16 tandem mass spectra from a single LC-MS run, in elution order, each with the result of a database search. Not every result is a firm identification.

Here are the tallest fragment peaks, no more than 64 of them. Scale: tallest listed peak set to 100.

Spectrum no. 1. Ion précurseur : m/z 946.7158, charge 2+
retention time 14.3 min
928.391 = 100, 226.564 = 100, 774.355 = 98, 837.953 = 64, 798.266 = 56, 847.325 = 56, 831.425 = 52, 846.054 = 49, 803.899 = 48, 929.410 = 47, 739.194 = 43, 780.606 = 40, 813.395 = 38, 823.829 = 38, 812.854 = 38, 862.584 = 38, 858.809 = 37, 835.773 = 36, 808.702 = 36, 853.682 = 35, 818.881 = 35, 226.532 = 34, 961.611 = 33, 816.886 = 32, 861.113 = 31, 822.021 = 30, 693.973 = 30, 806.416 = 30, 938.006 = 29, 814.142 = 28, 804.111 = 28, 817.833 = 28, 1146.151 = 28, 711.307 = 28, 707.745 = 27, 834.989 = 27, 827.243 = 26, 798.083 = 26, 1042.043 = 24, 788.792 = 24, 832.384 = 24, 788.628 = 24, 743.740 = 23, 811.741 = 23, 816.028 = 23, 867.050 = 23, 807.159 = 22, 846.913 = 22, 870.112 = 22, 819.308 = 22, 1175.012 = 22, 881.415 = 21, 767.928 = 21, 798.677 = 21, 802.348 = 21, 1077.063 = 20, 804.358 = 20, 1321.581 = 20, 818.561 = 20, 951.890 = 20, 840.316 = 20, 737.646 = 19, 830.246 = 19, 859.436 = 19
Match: unassigned

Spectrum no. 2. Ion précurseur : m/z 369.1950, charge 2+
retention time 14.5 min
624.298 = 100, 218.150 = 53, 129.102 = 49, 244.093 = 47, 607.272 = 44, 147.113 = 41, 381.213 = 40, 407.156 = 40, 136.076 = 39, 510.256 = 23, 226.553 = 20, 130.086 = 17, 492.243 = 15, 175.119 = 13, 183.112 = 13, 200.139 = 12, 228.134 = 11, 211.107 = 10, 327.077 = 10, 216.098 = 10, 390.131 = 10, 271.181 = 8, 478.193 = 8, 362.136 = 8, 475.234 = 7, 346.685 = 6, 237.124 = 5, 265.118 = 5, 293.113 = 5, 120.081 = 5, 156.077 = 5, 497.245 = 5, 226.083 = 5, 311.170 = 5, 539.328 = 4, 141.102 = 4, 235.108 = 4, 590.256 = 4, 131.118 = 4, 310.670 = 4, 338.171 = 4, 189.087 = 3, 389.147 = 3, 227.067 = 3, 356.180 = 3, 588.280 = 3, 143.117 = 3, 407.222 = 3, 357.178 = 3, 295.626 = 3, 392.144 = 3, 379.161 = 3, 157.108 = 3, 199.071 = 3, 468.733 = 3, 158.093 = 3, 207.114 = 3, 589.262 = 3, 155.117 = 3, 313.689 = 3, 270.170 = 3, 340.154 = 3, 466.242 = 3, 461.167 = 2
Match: unknown

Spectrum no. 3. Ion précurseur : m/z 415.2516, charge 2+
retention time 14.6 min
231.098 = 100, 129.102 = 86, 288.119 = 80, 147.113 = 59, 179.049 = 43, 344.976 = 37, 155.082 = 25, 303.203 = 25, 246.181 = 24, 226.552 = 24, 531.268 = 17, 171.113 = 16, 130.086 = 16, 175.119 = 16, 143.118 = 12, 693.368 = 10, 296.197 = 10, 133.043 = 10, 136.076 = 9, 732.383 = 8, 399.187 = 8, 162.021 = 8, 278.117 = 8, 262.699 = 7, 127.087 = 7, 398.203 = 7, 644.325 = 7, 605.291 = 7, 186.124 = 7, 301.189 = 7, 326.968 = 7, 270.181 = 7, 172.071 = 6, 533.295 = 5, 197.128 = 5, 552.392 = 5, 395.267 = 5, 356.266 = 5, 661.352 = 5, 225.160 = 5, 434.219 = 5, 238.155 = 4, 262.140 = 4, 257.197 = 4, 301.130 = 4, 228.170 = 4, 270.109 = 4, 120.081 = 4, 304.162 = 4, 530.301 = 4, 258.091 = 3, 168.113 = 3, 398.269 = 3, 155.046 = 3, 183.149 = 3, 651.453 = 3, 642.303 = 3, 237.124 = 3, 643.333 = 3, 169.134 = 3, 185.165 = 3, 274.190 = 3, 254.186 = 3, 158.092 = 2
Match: unidentified

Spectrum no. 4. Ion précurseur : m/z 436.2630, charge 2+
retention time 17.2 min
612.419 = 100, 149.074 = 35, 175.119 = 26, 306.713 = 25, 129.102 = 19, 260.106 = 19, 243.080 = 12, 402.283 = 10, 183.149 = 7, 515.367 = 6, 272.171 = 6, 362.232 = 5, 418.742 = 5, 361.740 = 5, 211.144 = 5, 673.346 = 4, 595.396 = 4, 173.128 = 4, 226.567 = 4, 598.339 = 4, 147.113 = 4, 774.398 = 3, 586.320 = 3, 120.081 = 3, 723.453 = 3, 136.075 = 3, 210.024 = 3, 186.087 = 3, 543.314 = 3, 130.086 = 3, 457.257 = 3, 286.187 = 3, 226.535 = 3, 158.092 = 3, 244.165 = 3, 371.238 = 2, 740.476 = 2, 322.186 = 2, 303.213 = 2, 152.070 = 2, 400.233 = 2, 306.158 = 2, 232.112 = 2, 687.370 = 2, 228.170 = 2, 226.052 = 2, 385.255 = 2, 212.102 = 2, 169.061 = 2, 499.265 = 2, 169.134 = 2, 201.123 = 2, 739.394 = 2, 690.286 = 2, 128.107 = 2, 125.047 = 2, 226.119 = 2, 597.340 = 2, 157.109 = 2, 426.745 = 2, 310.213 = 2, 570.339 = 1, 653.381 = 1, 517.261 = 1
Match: MQPIVKR
ID confidence: very high, 98%
Organism: Fervidobacterium pennivorans; Residues whose order the peaks leave open: none
Peak labels: 175.119 y1+ | 303.213 y2+ | 402.283 y3+ | 515.367 y4+ | 612.419 y5+ | 306.713 y5++ | 740.476 y6+ | 260.106 b2+ | 157.109 y1-H2O+ | 158.092 y1-NH3+ | 286.187 y2-NH3+ | 385.255 y3-NH3+ | 595.396 y5-NH3+ | 723.453 y6-NH3+ | 362.232 y6-NH3++ | 243.080 b2-NH3+ | 232.112 a2+ | 183.149 internal-PI-CO | 211.144 internal-PI | 226.119 internal-QP | 228.170 internal-VK | 310.213 internal-PIV

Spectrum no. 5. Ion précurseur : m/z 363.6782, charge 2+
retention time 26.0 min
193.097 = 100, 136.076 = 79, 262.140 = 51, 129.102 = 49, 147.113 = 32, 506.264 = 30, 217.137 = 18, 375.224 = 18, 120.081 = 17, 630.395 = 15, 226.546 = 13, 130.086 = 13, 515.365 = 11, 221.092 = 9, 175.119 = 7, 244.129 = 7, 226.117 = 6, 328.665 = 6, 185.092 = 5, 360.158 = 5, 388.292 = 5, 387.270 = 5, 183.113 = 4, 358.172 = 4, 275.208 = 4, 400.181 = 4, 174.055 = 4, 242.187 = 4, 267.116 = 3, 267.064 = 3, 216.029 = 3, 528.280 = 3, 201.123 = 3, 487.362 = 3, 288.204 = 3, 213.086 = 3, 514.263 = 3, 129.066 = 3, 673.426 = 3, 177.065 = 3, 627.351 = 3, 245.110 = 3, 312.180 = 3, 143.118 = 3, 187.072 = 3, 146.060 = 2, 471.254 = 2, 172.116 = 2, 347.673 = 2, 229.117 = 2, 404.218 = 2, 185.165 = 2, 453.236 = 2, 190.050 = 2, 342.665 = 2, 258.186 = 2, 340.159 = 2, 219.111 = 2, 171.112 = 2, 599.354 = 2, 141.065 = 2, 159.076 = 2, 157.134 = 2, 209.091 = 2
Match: unidentified

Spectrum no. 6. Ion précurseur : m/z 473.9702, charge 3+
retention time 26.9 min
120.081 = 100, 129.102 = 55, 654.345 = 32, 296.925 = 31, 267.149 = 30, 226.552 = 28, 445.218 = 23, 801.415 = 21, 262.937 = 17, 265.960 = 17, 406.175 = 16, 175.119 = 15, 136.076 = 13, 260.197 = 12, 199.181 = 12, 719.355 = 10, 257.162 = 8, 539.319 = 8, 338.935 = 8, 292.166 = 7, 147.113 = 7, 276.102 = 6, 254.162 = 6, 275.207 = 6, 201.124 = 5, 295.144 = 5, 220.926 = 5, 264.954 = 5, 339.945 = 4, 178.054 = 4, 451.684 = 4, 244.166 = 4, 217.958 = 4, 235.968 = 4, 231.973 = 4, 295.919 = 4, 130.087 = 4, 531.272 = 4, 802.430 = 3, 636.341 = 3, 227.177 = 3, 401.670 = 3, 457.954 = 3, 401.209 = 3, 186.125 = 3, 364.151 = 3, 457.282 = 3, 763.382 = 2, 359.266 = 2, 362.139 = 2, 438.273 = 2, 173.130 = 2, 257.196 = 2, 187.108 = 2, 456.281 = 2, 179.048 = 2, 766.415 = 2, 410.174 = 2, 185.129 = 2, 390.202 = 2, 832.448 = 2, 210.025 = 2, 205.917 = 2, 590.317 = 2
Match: unknown
Seems to contain ions of: FFDTYKK, charge 2, m/z 474.74; its peaks: 147.113 y1+ | 275.207 y2+ | 295.144 b2+ | 410.174 b3+ | 438.273 y3+ | 539.319 y4+ | 654.345 y5+ | 801.415 y6+

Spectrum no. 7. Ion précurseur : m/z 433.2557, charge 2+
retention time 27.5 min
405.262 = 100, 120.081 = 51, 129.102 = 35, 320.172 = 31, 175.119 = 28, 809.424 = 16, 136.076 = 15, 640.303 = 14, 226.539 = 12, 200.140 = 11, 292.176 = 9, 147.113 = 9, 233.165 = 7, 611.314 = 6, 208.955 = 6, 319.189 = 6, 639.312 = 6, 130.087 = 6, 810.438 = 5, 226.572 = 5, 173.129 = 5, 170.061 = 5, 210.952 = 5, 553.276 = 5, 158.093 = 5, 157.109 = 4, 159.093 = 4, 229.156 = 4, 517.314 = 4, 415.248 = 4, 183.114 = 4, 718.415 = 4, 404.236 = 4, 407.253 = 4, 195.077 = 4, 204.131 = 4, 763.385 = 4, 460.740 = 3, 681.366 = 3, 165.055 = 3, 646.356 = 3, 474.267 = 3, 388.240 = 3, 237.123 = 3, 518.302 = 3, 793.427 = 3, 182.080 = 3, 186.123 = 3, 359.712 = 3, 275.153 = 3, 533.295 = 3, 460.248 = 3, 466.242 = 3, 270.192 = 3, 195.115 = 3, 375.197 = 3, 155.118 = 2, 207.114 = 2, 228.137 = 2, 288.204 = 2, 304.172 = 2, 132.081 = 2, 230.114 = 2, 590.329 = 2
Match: not identified

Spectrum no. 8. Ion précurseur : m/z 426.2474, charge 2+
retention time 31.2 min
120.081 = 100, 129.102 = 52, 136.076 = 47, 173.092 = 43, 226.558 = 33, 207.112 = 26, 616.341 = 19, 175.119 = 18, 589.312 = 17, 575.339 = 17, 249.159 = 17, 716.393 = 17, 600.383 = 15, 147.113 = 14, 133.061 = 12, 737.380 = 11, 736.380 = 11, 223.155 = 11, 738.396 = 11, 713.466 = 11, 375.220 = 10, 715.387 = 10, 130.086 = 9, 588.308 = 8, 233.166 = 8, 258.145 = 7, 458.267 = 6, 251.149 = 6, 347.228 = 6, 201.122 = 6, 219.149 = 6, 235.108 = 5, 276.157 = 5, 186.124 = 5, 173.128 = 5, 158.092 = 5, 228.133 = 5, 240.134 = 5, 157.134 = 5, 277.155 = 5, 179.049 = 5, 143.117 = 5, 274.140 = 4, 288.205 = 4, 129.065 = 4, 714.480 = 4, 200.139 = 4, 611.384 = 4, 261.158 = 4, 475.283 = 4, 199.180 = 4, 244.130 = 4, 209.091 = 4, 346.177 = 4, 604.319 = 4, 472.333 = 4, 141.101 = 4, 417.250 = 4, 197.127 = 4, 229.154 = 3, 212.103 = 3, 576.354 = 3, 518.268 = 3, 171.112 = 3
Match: LYTVVEK
ID confidence: moderate, 65%
Competing matches: another sequence or form, very low, 35%
Peak labels: 147.113 y1+ | 276.157 y2+ | 375.220 y3+ | 575.339 y5+ | 738.396 y6+ | 277.155 b2+ | 129.102 y1-H2O+ | 130.086 y1-NH3+ | 258.145 y2-H2O+ | 249.159 a2+ | 417.250 prec-H2O++ | 136.076 imm. Y

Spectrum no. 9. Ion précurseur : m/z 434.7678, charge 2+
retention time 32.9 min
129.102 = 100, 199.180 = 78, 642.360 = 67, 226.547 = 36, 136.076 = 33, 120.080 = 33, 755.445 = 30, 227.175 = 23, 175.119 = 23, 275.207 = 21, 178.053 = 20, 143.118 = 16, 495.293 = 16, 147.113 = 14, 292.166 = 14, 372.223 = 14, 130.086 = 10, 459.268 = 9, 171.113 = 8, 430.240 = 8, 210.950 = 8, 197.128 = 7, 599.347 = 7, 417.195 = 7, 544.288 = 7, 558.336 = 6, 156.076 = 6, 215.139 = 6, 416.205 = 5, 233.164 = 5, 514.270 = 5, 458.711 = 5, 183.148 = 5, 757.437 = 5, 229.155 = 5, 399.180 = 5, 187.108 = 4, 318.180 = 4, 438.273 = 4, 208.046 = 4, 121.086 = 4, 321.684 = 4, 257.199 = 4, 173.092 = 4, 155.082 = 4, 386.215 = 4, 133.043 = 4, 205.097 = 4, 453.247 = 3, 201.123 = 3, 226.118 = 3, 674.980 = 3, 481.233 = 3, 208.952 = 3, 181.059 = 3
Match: ILFGYKK
ID confidence: high, 95%
Organism: Fervidobacterium pennivorans; Residues whose order the peaks leave open: none
Peak labels: 147.113 y1+ | 275.207 y2+ | 438.273 y3+ | 495.293 y4+ | 642.360 y5+ | 321.684 y5++ | 755.445 y6+ | 227.175 b2+ | 129.102 y1-H2O+ | 130.086 y1-NH3+ | 257.199 y2-H2O+ | 199.180 a2+ | 205.097 internal-FG | 292.166 internal-YK | 318.180 internal-LFG | 120.080 imm. F | 136.076 imm. Y | 121.086 imm. F iso1

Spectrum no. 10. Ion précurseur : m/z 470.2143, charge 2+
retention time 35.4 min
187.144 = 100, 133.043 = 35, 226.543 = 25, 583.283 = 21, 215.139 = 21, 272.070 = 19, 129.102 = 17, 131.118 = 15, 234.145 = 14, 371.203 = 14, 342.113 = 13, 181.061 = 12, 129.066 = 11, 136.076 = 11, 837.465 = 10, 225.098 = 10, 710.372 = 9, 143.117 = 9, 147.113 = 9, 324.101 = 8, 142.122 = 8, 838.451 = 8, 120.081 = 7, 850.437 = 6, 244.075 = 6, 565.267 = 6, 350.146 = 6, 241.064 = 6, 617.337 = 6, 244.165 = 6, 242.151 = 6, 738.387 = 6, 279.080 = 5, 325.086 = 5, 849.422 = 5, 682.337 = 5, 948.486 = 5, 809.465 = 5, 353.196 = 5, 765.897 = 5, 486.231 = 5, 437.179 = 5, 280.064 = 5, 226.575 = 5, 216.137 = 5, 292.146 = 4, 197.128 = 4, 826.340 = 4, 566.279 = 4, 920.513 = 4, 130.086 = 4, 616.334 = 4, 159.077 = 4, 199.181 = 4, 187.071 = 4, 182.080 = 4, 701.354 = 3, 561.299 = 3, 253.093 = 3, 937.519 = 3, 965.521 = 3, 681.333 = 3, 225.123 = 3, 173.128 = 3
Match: unassigned

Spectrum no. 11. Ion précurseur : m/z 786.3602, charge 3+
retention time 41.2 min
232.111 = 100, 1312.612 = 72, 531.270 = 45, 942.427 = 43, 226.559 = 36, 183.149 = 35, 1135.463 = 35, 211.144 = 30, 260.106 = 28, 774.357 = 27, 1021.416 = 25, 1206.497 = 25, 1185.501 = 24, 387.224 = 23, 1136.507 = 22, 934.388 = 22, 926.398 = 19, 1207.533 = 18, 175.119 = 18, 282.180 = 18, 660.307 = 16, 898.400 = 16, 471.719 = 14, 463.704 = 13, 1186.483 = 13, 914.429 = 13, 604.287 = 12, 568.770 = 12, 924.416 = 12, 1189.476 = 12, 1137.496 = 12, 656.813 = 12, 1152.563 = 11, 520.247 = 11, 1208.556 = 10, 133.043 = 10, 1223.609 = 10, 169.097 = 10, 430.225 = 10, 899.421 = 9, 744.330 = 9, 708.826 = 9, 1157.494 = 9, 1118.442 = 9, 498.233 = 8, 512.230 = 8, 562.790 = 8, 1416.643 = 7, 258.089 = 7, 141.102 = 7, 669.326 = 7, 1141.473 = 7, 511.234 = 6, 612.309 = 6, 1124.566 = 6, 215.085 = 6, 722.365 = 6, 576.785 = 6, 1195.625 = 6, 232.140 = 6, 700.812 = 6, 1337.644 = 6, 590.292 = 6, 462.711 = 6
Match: no peptide assigned

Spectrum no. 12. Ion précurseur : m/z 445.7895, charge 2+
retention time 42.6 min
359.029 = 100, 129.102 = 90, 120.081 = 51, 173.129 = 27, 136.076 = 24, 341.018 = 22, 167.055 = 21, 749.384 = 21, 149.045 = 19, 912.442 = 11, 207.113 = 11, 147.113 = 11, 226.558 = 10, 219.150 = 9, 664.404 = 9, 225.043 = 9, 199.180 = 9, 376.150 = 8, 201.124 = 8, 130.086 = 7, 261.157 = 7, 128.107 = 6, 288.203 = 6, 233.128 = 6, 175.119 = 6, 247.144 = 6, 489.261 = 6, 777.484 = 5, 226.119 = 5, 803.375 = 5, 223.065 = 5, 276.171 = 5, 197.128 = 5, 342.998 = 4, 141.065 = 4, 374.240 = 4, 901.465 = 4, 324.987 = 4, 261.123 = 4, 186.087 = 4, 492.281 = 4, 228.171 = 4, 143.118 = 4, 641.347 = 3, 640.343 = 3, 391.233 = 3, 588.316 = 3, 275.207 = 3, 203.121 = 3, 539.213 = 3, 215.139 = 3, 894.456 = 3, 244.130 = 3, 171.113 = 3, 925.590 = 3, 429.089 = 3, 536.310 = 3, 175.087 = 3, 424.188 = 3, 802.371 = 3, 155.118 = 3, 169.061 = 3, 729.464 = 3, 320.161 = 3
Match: LIFEKLK
ID confidence: very low, 25%
Competing matches: ILFEKLK, very low, 25%; another sequence or form, low, 50%
I/L variants: identical fragment masses.
Peak labels for the first candidate: 147.113 y1+ | 664.404 y5+ | 777.484 y6+ | 374.240 b3+ | 129.102 y1-H2O+ | 130.086 y1-NH3+ | 199.180 a2+ | 120.081 imm. F

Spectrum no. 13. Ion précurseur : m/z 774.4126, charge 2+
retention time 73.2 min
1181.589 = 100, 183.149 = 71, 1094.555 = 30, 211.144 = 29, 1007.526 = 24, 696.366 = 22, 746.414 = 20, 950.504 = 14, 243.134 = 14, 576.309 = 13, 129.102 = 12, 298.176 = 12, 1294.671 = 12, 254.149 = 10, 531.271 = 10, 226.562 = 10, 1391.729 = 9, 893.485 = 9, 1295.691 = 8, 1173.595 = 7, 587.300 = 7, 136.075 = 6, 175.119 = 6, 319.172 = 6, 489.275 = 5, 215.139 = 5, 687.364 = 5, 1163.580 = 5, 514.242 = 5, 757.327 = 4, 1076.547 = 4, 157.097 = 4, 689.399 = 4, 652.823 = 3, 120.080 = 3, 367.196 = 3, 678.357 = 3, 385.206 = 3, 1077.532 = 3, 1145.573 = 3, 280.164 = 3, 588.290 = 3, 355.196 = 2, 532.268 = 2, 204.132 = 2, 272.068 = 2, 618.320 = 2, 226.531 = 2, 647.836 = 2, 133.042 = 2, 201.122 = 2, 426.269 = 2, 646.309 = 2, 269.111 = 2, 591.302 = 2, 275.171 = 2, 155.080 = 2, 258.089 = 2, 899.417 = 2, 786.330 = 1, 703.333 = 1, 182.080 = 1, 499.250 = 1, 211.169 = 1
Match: (+42.01)-ANLLQNYKEEKR
ID confidence: low, 45%
Competing matches: another sequence or form, low, 55%
Peak labels: 175.119 y1+ | 689.399 y5+ | 1094.555 y8+ | 696.366 b6+ | 1076.547 y8-H2O+ | 1077.532 y8-NH3+ | 678.357 b6-H2O+ | 136.075 imm. Y

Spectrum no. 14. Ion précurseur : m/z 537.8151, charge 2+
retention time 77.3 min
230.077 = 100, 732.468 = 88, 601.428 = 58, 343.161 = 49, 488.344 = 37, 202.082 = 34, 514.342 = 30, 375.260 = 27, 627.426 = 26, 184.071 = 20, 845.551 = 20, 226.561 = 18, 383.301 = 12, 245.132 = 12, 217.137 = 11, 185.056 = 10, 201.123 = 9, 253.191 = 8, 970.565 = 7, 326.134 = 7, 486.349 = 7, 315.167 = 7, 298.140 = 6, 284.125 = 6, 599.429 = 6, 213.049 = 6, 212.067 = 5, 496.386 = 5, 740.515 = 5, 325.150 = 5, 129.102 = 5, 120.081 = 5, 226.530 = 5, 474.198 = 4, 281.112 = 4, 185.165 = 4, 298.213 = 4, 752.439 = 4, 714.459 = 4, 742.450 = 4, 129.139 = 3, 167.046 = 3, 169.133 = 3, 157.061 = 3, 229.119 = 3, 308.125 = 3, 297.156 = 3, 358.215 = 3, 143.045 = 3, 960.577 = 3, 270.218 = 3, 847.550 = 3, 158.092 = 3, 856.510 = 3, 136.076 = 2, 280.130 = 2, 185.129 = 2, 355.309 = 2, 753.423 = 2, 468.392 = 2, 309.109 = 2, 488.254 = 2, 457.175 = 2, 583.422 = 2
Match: no confident match

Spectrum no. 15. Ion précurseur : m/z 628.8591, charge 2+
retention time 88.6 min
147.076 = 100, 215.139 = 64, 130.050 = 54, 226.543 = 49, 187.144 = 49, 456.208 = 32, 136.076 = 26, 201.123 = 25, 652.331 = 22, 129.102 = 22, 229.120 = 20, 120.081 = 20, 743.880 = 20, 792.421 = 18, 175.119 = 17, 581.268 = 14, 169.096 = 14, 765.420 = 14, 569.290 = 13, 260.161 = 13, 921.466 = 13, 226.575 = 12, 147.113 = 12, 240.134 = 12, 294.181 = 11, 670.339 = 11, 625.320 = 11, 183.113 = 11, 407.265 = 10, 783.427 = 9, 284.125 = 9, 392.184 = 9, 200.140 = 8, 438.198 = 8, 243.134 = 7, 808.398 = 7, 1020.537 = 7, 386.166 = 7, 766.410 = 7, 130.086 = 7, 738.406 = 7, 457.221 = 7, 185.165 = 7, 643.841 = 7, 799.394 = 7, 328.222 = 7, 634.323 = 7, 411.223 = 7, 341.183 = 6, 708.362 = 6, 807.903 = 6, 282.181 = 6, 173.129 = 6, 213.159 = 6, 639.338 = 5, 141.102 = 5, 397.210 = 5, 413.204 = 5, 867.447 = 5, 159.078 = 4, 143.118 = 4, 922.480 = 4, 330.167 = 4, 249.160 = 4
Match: unknown
Seems to contain ions of: EVIDPAIEVEGDNVIFK, charge 3, m/z 629.66; its peaks: 147.113 y1+ | 229.120 b2+ | 294.181 y2+ | 407.265 y3+ | 625.320 b6+ | 738.406 b7+ | 792.421 y7+ | 867.447 b8+ | 921.466 y8+ | 1020.537 y9+

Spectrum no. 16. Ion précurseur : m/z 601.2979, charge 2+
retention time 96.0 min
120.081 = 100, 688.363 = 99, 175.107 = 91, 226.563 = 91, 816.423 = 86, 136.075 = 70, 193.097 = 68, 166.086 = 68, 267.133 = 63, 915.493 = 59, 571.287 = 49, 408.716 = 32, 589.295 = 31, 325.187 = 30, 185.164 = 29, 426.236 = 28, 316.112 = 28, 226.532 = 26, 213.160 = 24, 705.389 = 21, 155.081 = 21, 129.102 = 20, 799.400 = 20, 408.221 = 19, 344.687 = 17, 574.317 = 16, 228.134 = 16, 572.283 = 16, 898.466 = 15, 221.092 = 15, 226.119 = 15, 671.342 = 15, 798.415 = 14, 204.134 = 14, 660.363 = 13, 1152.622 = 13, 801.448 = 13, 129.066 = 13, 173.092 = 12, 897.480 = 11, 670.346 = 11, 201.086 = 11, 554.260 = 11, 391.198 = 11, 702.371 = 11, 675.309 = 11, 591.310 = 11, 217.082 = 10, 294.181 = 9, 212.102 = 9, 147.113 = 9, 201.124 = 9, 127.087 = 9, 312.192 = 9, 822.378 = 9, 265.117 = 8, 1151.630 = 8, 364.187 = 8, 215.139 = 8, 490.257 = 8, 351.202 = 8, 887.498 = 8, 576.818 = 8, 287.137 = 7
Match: no confident match

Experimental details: Source organism: Fervidobacterium pennivorans DSM 9078. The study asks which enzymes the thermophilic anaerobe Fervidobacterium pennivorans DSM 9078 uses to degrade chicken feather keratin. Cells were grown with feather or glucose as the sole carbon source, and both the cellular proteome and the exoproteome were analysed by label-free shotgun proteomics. Digested with trypsin. Mass spectrometer: Orbitrap Exploris 480.